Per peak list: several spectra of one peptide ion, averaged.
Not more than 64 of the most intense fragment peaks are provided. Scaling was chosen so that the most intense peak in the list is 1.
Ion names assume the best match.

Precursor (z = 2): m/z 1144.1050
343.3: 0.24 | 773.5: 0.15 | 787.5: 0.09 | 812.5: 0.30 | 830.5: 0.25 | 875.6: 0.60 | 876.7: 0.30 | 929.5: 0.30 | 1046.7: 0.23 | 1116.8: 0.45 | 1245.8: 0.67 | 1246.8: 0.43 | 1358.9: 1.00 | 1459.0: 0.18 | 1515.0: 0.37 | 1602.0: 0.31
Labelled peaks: 343.3 is a4, 773.5 is b8, 812.5 is b9-H2O, 830.5 is b9, 875.6 is y9, 876.7 is y9 M+1, 929.5 is b10, 1116.8 is y12, 1245.8 is y13, 1246.8 is y13 M+1, 1358.9 is y14, 1515.0 is y16, 1602.0 is y17
Likeliest peptide: AADLADESGVIEAAVSAAVSILSK [90%]
Molecular formula: C98H167N25O37 | Theoretical neutral mass: 2286.1955 Da | Backbone bonds with an ion: 7 of 23

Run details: Taxon: Zea mays. These are HCD spectra. Expect fragment mass errors of up to 0.5 m/z.